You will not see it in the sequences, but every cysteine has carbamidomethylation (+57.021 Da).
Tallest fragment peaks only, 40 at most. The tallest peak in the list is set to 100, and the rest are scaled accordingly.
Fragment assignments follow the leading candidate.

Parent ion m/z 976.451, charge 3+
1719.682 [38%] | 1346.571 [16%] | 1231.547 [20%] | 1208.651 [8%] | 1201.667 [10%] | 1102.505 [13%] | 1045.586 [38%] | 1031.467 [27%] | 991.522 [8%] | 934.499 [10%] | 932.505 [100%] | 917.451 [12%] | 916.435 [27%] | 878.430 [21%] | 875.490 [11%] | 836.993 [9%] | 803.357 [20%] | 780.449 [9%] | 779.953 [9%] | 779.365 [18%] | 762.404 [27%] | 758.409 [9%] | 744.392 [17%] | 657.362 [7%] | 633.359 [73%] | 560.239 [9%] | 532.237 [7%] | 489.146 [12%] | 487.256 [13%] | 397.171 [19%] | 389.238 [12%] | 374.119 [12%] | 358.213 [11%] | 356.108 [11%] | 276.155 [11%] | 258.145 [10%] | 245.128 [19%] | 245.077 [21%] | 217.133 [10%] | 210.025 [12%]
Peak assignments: 932.51 is y8 | 633.36 is y5 | 1719.68 is b15 | 1045.59 is y9 | 762.40 is y6 | 1031.47 is b9 | 916.44 is b8 | 245.08 is int(ED) | 1231.55 is b11 | 803.36 is b7 | 245.13 is int(PF) | 397.17 is b4 | 744.39 is y6-H2O | 1346.57 is b12 | 487.26 is int(IEPF) | 1102.51 is b10 | 389.24 is y3 | 374.12 is int(EDE) | 489.15 is int(DEED) | 358.21 is int(PFI) | 875.49 is y7 | 356.11 is int(EDE-H2O) | 276.16 is y2 | 217.13 is int(PF-CO) | 258.15 is y2-H2O | 560.24 is b5 | 1208.65 is y10 | 532.24 is a5
Likeliest peptide: [-17.0265]-QGLDYKDIDAEDEEDYLGIEPFIEK [0.99]
Chemical formula: C131H191N27O49
Theoretical neutral mass: 2926.3284 Da
Matched intensity: 82%
Backbone bonds with an ion: 16 of 24
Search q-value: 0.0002
Observed mass: 2926.331 Da
Order not fixed by the main ion series: Q1-D4, K6-D7, E13-D15, P21-F22, E24-K25

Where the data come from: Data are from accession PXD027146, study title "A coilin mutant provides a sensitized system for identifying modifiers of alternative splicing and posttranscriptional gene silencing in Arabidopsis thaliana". The analysed material came from Arabidopsis thaliana. Sample conditions: strain: Col-0; material: seedlings; time: 2 weeks old. Enzymatic digestion was performed using trypsin. Data were collected with HCD fragmentation on Q Exactive.